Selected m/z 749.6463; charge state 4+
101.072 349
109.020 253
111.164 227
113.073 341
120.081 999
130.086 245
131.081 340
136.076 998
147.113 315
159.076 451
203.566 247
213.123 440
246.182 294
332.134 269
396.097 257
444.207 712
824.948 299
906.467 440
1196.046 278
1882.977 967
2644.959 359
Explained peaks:
147.11 y1 +K
246.18 y2 +V
824.95 y14²⁺
906.47 y15²⁺ +Y
1882.98 y16 +A
159.08 b2 +SA
444.21 b5 +VDA
130.09 y1-NH3
131.08 a2
101.07 Imm-Q
120.08 Imm-F
136.08 Imm-Y
Leading candidate: SAVDAIVSEQLAYFLEENRDTATLLVK [strong, 90%]
Modified residues: none | Elemental formula: C133H215N33O45 | Monoisotopic mass: 2994.5550 Da | Matched intensity: 71% | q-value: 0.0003 | From protein: DNA topoisomerase 4 subunit B (parE, Q59192) | Residues: 350-376 | Organism: Bacillus subtilis | Order taken from the database: S1-A2, V3-A5, I6-L11, F14-L25

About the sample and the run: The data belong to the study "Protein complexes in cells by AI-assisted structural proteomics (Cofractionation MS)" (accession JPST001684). Sample source (organism): Bacillus subtilis subsp. subtilis str. 168. The sample: strain: 168. Digested with trypsin. What were the spectra measured on? Q Exactive.